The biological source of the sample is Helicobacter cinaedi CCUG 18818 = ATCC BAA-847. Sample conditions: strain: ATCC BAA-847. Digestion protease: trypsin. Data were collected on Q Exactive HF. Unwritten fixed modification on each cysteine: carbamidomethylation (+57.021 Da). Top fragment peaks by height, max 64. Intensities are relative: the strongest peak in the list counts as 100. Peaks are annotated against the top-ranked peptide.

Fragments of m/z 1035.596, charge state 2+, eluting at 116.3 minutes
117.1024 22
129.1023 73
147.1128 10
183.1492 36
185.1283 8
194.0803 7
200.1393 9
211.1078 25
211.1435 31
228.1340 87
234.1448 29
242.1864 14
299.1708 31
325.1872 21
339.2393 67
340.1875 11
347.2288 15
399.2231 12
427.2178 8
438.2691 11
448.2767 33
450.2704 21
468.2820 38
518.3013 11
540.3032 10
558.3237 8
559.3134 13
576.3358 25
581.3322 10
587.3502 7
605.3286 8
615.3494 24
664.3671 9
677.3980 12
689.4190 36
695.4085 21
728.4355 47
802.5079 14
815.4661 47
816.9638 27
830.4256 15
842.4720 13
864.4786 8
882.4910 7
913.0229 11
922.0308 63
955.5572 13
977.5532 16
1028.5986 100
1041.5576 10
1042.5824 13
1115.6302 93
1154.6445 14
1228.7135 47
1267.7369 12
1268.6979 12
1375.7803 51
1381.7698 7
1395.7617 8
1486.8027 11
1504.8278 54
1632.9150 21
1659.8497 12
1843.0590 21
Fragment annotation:
129.1023	y1-H2O
147.1128	y1
183.1492	int(PL-CO)
200.1393	a2
211.1078	b2-NH3
211.1435	int(PL)
228.1340	b2
234.1448	y2
242.1864	int(LK)
325.1872	b3
339.2393	int(PLK)
340.1875	int(PEI)
347.2288	y3
427.2178	int(LSPE)
438.2691	b4
448.2767	y4
468.2820	int(PLKE)
558.3237	y10++
559.3134	y5-NH3
576.3358	y5
581.3322	int(PEILQ)
615.3494	int(PLKEF)
677.3980	b6-H2O
689.4190	y6
695.4085	b6
728.4355	int(PLKEFL)
802.5079	y7
816.9638	y14++
842.4720	b7
913.0229	y16-H2O++
922.0308	y16++
955.5572	b8
977.5532	y17-NH3++
1028.5986	y9
1115.6302	y10
1228.7135	y11
1268.6979	b11
1375.7803	y12
1381.7698	b12
1486.8027	y13-H2O
1504.8278	y13
1632.9150	y14
1843.0590	y16
Sequences that fit:
1. VQPLKEFLSPEILQTLSK	0.99
Formula: C96H160N22O28 | Theoretical neutral mass: 2069.1772 Da | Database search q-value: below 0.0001 | Source protein: Flagellar assembly factor FliW (fliW, A0AAI8MLI6) | Location: 123-140 | Protein's organism: Helicobacter cinaedi | Measured neutral mass: 2069.177 Da | Residues the ladder does not order: V1-Q2, P10-E11